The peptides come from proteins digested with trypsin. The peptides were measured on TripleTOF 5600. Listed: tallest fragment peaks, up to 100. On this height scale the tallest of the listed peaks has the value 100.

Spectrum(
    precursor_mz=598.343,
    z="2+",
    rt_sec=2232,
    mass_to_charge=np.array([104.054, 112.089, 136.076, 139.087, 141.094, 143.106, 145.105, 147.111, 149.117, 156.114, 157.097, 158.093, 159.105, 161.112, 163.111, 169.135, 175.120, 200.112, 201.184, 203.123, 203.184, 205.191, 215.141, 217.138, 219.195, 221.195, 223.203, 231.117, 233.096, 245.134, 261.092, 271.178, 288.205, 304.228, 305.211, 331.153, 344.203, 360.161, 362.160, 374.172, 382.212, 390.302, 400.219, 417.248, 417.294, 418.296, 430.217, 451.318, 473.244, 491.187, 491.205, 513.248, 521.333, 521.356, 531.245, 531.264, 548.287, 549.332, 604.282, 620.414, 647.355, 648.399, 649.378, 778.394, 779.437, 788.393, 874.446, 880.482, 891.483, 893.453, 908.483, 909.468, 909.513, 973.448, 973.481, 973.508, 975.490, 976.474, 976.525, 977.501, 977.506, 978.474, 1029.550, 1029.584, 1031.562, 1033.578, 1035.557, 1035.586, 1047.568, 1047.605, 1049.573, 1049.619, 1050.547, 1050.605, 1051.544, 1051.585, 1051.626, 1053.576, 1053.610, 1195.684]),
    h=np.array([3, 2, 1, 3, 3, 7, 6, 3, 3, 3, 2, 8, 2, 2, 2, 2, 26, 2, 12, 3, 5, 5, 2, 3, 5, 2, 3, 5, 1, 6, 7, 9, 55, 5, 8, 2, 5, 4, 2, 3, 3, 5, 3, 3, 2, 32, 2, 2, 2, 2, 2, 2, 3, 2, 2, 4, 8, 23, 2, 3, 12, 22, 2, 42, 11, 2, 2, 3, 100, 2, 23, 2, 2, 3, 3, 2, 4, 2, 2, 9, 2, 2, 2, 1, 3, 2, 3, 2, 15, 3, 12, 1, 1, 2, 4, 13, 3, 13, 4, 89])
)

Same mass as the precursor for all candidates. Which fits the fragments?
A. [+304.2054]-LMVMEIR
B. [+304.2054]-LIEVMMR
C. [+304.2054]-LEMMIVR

A

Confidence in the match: confident
Marked peaks:
- 175.120: y_1 +R
- 288.205: y_2 +I
- 417.248: y_3 +E
- 548.287: y_4 +M
- 647.355: y_5 +V
- 778.394: y_6 +M
- 418.296: b_1 +[+304.2054]-L
- 549.332: b_2 +M
- 648.399: b_3 +V
- 779.437: b_4 +M
- 908.483: b_5 +E
- 158.093: y_1-NH3
- 271.178: y_2-NH3
- 400.219: y_3-NH3
- 531.264: y_4-NH3
- 390.302: a_1
- 521.333: a_2
- 620.414: a_3
- 1195.684: precursor
- 360.161: int(VME)
- 374.172: int(MEI)
- 473.244: int(VMEI)
- 104.054: immonium M
- 305.211: whole tag